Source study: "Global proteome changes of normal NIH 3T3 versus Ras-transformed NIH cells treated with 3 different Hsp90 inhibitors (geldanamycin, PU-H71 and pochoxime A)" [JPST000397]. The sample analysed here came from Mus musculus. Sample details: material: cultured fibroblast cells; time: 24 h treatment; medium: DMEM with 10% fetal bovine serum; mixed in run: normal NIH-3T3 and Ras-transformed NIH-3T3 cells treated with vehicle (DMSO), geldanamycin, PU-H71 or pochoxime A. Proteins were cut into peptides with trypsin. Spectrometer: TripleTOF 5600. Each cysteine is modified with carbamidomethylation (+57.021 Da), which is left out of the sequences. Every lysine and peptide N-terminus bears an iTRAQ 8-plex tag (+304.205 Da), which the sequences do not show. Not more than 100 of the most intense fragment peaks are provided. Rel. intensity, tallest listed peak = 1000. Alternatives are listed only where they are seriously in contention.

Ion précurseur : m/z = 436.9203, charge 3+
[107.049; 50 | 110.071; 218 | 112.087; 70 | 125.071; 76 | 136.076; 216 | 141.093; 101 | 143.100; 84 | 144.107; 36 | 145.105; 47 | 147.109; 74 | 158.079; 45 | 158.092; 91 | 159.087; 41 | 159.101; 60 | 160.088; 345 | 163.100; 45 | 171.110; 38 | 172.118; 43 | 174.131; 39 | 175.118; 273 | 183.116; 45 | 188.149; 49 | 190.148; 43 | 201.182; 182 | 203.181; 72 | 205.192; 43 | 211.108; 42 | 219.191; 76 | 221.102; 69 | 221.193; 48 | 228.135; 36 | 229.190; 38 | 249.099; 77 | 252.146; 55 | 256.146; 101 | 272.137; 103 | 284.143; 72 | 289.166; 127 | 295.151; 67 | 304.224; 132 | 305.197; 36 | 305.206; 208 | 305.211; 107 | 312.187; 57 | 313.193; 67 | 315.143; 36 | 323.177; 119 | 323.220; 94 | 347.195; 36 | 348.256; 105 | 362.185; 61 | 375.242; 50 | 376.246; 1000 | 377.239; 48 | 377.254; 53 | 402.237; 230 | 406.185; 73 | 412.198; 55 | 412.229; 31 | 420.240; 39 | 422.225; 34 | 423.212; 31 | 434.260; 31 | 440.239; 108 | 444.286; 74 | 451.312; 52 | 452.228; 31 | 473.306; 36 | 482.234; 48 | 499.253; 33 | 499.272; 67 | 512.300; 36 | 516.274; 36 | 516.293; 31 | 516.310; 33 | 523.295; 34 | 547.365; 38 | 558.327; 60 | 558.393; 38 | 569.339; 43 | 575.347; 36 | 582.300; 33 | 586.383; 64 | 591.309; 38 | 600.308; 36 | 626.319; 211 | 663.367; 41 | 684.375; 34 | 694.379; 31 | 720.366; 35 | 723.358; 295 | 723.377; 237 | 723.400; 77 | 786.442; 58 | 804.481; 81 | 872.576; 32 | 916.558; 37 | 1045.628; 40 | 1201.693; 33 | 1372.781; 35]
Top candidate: APLPWQHR
Certainty: 0.99
Molecular formula: C54[13C]7H93N18[15N]O13
Calculated mass: 1307.7405 Da
Mass error: -1.1 ppm
Cleavages seen: 6 of 7
Protein match: Basement membrane-specific heparan sulfate proteoglycan core protein (Hspg2, Q05793)
Location: 2571-2578
Organism: Mus musculus
Measured neutral mass: 1307.739 Da
Order not shown by the fragments: Q6-H7
Explained peaks:
ion	m/z
y1	175.118
y3	440.239
y4	626.319
y5	723.377
y5++	362.185
b1	376.246
b2	473.306
b3	586.383
y1-NH3	158.092
y2-NH3	295.151
y3-H2O	422.225
y3-NH3	423.212
a1	348.256
a3	558.393
internal-PWQ	412.198
imm H	110.071
imm R-NH3	112.087
cleaved tag	305.211